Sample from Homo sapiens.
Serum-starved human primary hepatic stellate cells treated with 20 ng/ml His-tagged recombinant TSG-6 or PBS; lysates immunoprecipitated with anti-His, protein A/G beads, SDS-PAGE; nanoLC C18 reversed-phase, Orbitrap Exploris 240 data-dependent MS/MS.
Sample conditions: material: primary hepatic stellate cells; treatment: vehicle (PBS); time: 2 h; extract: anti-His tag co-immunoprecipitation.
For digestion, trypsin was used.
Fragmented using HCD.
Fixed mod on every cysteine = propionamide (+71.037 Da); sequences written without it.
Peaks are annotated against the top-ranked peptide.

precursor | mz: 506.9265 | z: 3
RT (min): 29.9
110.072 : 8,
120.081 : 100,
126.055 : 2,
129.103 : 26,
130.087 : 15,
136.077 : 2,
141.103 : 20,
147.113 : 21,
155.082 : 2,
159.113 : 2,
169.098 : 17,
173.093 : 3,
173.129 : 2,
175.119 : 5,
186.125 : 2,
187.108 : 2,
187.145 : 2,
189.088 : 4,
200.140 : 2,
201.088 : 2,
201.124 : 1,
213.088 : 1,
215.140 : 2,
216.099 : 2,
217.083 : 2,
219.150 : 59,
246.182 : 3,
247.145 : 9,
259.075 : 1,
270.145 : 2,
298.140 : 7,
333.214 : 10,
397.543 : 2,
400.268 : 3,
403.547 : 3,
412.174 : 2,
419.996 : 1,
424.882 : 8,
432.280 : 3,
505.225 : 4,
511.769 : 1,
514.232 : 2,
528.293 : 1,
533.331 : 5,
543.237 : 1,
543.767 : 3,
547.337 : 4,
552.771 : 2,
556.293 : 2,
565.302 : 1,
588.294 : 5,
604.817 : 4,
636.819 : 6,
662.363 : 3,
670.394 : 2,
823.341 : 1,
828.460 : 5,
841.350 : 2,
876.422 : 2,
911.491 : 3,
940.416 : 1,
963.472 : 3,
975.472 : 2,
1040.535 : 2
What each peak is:
m/z 147.113: y1 +K
m/z 246.182: y2 +V
m/z 333.214: y3 +S
m/z 432.280: y4 +V
m/z 533.331: y5 +T
m/z 670.394: y6 +H
m/z 828.460: y8 +GT
m/z 552.771: y10 2+ +EM[Oxidation]
m/z 588.294: y11 2+ +A
m/z 636.819: y12 2+ +P
m/z 424.882: y12 3+
m/z 247.145: b2 +FV
m/z 129.103: y1-H2O
m/z 130.087: y1-NH3
m/z 1040.535: y10-CH4SO
m/z 543.767: y10-H2O 2+
m/z 556.293: y11-CH4SO 2+
m/z 604.817: y12-CH4SO 2+
m/z 219.150: a2
m/z 141.103: int. PA-CO
m/z 159.113: int. VS-CO
m/z 169.098: int. PA
m/z 173.093: int. AE-CO
m/z 173.129: int. TV-CO
m/z 187.108: int. VS
m/z 201.088: int. AE
m/z 201.124: int. TV
m/z 298.140: int. PAE
m/z 110.072: immonium H
m/z 120.081: immonium F
Potential peptides:
1. FVPAEM[Oxidation]GTHTVSVK (prob. 99%)
PTMs: oxidation on M6
Formula: C67H107N17O21S
Calculated monoisotopic mass: 1517.7548 Da
Error: +1.9 ppm
Protein match: Filamin-A (FLNA, P21333)
Protein positions: 2202-2215
Organism: Homo sapiens
Neutral mass: 1517.758 Da
Stretches of unproven order: F1-V2, E5-M6, G7-T8